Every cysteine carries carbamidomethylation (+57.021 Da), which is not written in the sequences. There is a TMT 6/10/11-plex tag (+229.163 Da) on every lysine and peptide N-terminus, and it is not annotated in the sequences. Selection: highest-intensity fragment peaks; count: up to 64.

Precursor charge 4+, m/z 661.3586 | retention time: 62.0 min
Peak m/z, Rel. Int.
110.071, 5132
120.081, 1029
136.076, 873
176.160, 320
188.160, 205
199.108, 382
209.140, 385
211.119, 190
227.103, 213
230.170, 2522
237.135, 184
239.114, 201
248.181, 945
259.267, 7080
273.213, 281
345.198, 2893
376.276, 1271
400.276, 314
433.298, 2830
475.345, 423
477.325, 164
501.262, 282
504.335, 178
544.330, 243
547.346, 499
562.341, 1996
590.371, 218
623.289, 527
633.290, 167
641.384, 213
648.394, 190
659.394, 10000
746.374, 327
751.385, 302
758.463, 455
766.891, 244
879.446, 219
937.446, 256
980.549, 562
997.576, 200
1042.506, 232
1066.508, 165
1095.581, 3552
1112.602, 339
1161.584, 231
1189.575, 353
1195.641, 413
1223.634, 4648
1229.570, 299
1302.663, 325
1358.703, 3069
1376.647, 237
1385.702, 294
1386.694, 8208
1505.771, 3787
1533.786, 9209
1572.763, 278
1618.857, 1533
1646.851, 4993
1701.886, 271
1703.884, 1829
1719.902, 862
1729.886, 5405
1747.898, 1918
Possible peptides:
1) N(deam)YDKDQYFLTHVPEGK (prob. 99%)
Mods: deamidation on N1
Chemical formula: C113[13C]12H187N24[15N]3O35
Theoretical neutral mass: 2641.3997 Da
Precursor mass error: +2.1 ppm
Intensity explained: 69%
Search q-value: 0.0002
Taxon: Bacillus subtilis
Neutral mass: 2641.405 Da
Annotated peaks:
- 110.071: imm(H)
- 120.081: imm(F)
- 136.076: imm(Y)
- 199.108: internal PE-28
- 209.140: internal HV-28
- 211.119: internal TH-28
- 227.103: internal PE
- 230.170: intact tag
- 237.135: internal HV
- 239.114: internal TH
- 345.198: b1
- 376.276: y1
- 433.298: y2
- 544.330: y3-18
- 562.341: y3
- 623.289: b3
- 641.384: y4-18
- 659.394: y4
- 751.385: internal YDKD
- 758.463: y5
- 980.549: b4
- 1095.581: b5
- 1195.641: a6
- 1223.634: b6
- 1358.703: a7
- 1386.694: b7
- 1618.857: a9
- 1646.851: b9
- 1719.902: a10
- 1729.886: b10-18
- 1747.898: b10

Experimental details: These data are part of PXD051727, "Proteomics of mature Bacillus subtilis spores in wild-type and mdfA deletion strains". The origin of the sample is Bacillus subtilis PY79. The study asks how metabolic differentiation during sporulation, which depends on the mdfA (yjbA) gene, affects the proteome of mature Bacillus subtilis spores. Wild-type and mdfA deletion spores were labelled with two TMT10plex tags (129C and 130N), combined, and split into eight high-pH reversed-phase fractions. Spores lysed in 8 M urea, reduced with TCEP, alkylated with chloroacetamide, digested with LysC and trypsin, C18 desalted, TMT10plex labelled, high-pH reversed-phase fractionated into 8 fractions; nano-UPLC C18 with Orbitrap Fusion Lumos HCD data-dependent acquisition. Sample details: strain: PY79; material: mature spores; extract: high pH reversed-phase peptide fraction; fraction: 4. Protein cleavage by trypsin.